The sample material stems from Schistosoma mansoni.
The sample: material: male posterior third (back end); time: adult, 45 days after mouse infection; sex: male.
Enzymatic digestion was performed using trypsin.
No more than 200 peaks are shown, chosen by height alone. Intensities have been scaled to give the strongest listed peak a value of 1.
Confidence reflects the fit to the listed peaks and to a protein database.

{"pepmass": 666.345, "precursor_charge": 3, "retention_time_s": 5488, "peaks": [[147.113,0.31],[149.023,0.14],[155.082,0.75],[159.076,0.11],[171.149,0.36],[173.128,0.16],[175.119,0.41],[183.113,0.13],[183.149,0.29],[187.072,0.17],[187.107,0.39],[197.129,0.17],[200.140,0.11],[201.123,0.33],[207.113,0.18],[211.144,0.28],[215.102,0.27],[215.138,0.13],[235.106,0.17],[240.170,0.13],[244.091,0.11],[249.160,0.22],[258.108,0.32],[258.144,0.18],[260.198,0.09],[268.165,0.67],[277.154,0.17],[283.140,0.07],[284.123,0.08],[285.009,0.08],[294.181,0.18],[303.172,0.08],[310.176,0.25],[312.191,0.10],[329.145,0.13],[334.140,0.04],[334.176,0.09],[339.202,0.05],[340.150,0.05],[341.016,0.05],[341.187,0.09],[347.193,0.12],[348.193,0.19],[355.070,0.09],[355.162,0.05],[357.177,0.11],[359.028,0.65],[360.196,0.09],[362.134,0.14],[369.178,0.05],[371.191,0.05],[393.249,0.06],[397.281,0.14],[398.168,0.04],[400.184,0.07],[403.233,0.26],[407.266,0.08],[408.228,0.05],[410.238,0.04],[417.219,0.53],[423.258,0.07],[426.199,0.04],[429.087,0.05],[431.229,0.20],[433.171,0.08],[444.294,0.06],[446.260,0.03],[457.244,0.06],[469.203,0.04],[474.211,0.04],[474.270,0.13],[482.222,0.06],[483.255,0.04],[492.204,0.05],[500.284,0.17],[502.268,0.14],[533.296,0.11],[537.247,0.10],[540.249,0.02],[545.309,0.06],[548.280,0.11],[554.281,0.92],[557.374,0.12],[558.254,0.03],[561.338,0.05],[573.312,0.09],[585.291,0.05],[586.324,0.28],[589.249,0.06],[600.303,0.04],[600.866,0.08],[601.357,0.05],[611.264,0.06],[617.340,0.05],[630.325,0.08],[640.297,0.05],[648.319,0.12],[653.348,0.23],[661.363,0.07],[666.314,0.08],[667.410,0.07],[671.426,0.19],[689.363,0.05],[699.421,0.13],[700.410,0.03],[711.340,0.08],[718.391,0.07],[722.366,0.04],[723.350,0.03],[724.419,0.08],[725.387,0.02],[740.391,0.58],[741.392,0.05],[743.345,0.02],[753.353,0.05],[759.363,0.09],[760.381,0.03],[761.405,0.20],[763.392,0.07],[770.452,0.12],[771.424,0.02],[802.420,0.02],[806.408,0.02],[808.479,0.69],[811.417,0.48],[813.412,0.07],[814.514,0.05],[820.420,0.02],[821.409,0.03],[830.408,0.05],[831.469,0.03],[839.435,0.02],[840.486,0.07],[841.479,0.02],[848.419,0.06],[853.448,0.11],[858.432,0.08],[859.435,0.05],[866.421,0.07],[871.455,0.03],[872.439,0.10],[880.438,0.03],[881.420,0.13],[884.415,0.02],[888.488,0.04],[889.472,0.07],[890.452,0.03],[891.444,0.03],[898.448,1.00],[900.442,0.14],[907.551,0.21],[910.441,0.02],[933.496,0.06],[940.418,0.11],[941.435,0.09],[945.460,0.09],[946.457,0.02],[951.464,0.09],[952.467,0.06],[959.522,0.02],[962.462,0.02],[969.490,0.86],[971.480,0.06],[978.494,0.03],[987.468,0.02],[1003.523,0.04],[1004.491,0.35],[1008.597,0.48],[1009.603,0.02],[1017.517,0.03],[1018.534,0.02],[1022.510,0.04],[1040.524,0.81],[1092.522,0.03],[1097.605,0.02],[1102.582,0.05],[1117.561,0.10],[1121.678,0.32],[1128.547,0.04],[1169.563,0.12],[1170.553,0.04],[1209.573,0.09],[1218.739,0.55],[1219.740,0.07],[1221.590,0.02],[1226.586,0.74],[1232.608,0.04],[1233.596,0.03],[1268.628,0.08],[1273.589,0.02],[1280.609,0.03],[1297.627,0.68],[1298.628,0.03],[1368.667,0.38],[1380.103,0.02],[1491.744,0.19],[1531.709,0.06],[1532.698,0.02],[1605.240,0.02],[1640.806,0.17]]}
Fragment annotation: a2 (171.149) | y1 (175.119) | internal AGE (258.108) | internal ASV (258.144) | internal PGL (268.165) | internal AAGE (329.145) | internal GLY (334.176) | internal LYA (348.193) | y3 (360.196) | y4 (417.219) | internal PGLY (431.229) | internal PGLYA (502.268) | y5-NH3 (537.247) | y5 (554.281) | y12²⁺ (585.291) | y19³⁺ (600.303) | y6 (653.348) | b7 (700.410) | y7-H2O (722.366) | y7-NH3 (723.350) | y8 (811.417) | y9-H2O (880.438) | y9-NH3 (881.420) | y19-NH3²⁺ (891.444) | y9 (898.448) | y10-H2O (951.464) | y10-H2O isotope (952.467) | y10 (969.490) | y11-H2O (1022.510) | y11 (1040.524) | y12 (1169.563) | y13-NH3 (1209.573) | y13 (1226.586) | y14-NH3 (1280.609) | y14 (1297.627) | y14 isotope (1298.628) | y15 (1368.667) | y16 (1531.709)
Proposed sequence: VVPGLYAAGEAASASVHGANR (prob. 0.99)
PTMs: none; Formula: C86H137N27O28; Calculated mass: 1996.0126 Da; Intensity explained: 37%; Cleavages seen: 15 of 20; From protein: Succinate dehydrogenase [ubiquinone] flavoprotein subunit, mitochondrial (G4LY63); Residues: 416-436; Organism: Schistosoma mansoni; Order taken from the database: P3-L5, A14-S15, A19-N20